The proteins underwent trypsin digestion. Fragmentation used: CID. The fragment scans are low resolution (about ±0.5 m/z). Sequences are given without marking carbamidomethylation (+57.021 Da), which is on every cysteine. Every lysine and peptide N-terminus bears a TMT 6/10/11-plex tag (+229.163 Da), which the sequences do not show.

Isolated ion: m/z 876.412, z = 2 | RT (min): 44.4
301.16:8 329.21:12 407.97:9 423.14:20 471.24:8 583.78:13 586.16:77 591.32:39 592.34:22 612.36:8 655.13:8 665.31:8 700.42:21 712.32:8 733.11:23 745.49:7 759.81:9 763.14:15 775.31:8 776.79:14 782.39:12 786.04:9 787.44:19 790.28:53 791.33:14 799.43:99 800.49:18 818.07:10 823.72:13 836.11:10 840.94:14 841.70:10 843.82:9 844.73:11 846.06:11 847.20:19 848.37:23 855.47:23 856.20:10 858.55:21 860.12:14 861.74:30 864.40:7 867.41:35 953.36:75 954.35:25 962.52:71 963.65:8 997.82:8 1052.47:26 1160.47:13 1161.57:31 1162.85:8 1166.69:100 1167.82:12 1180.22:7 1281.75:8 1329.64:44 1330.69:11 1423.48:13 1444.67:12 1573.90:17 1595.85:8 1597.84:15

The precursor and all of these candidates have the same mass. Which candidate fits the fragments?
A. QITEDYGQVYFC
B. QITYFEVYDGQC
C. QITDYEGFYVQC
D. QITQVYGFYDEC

Option D.

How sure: 99%
Identified fragments:
| m/z | ion |
|---|---|
| 423.14 | y3 |
| 586.16 | y4 |
| 733.11 | y5 |
| 790.28 | y6 |
| 953.36 | y7 |
| 1052.47 | y8 |
| 471.24 | b2 |
| 700.42 | b4 |
| 799.43 | b5 |
| 962.52 | b6 |
| 1166.69 | b8 |
| 1329.64 | b9 |
| 1444.67 | b10 |
| 1573.90 | b11 |
| 782.39 | b5-NH3 |
| 867.41 | precursor-H2O^2+ |
| 791.33 | y6 isotope |
| 800.49 | b5 isotope |
| 954.35 | y7 isotope |
| 963.65 | b6 isotope |
| 1167.82 | b8 isotope |
| 1330.69 | b9 isotope |